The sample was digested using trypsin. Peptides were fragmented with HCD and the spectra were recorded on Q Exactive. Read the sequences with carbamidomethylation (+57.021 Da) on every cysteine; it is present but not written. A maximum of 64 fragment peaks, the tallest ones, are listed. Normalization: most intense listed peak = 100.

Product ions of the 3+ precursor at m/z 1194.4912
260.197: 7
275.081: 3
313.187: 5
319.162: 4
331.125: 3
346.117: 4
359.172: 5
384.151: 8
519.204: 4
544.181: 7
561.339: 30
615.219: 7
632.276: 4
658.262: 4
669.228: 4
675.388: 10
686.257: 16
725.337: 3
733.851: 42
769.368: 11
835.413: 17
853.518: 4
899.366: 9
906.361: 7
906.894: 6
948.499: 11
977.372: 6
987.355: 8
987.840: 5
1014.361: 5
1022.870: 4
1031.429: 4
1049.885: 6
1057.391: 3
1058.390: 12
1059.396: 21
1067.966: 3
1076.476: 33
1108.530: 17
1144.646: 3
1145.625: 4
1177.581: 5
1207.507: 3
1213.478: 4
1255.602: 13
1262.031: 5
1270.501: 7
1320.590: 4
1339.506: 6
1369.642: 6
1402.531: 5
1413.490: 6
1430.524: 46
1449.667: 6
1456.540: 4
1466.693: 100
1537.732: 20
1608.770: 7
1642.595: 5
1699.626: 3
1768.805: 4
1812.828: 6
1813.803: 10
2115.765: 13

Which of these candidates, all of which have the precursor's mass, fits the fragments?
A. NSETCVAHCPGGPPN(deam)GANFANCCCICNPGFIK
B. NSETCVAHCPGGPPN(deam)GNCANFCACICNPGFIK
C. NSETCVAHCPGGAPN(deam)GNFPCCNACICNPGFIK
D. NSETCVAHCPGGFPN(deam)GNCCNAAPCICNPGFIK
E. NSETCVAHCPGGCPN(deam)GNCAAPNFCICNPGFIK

Choice E (NSETCVAHCPGGCPN(deam)GNCAAPNFCICNPGFIK).

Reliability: 95%
Marked peaks: 1466.693 -> y12, 1430.524 -> b13, 733.851 -> y12++, 1076.476 -> y19++, 561.339 -> y5, 1059.396 -> b9, 1537.732 -> y13, 1108.530 -> y9, 835.413 -> y7, 1255.602 -> y10, 2115.765 -> b20, 1058.390 -> b20++, 948.499 -> y8, 769.368 -> y13++, 675.388 -> y6, 899.366 -> b8, 384.151 -> int. PN(deam)GN, 987.355 -> b18++, 615.219 -> int. PN(deam)GNCA, 1608.770 -> y14, 544.181 -> int. PN(deam)GNC, 260.197 -> y2, 1270.501 -> b12, 1049.885 -> b20-NH3++, 1413.490 -> b13-NH3, 1449.667 -> y12-NH3, 1369.642 -> y11, 1014.361 -> b19-NH3++, 1402.531 -> a13, 359.172 -> int. PNF, 1642.595 -> b15, 1262.031 -> y23++, 1022.870 -> b19++, 519.204 -> int. PNFC, 1213.478 -> b11, 346.117 -> int. NCA, 1768.805 -> y15, 1067.966 -> y19-NH3++, 275.081 -> int. NC, 331.125 -> b3, 1699.626 -> b16, 725.337 -> y12-NH3++